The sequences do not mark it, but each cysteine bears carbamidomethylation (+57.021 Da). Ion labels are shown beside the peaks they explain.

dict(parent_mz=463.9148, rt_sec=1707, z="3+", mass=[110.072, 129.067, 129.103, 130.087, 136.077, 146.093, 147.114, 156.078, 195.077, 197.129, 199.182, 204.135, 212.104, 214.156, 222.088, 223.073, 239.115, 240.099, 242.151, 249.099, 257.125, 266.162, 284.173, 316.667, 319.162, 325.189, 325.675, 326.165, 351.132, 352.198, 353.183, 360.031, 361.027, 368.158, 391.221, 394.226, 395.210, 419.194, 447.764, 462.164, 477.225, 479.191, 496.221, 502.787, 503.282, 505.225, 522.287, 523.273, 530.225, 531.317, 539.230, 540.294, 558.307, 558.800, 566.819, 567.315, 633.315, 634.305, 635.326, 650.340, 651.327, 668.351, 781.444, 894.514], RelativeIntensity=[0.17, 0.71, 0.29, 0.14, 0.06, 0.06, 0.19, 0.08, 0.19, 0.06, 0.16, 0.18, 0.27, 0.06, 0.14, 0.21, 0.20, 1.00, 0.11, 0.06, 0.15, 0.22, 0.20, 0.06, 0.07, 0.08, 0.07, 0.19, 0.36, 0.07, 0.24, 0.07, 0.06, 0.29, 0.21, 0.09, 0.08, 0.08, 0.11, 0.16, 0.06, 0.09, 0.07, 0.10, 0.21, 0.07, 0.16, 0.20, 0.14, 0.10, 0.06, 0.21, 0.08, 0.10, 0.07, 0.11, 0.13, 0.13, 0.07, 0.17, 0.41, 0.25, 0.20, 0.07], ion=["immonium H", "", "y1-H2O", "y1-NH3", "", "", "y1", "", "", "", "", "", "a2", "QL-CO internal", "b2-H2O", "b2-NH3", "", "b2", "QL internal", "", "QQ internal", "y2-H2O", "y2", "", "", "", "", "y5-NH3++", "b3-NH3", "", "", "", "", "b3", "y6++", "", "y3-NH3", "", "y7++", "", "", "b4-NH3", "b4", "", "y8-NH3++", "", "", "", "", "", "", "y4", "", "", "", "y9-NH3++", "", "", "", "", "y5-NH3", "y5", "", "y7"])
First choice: (pyro)-QQQQLIQQQHK
Certainty: weak
Not ruled out: (pyro)-QQQQLLQQQHK - weak
The I/L forms fit the peaks equally well.

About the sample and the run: The sample material stems from Homo sapiens. Enzyme: trypsin. The fragments were produced by HCD.